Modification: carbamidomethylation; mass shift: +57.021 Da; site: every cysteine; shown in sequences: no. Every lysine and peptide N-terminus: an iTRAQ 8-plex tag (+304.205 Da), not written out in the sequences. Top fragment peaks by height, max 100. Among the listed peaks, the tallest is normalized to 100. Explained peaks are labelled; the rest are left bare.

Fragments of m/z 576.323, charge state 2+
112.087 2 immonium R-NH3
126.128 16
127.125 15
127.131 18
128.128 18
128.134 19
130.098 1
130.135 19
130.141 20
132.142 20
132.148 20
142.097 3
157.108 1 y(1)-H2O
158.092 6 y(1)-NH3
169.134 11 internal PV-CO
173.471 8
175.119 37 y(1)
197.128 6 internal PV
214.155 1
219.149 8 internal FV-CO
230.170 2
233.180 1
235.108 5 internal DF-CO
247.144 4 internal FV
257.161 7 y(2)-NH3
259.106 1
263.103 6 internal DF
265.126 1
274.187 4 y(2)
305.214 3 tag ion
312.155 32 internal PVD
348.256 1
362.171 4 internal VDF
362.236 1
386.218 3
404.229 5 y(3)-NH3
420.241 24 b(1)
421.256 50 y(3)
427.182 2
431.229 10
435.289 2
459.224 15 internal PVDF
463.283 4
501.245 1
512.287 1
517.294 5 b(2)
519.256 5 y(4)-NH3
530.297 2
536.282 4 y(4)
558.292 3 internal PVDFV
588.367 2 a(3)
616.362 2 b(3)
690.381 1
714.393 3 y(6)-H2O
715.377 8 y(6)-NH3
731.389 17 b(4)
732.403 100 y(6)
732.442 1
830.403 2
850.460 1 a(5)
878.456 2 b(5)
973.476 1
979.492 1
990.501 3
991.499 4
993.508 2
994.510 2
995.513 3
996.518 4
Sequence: DPVDFVR [0.99]
Modifications: only the fixed ones; Monoisotopic mass: 1150.6289 Da; Protein: 26S proteasome regulatory subunit RPN2 (RPN2, P32565); Protein's organism: Saccharomyces cerevisiae; Measured neutral mass: 1150.631 Da; Residues the ladder does not order: none

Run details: The material is from Saccharomyces cerevisiae. Proteins were subjected to digestion with trypsin. Peptides were fragmented with HCD.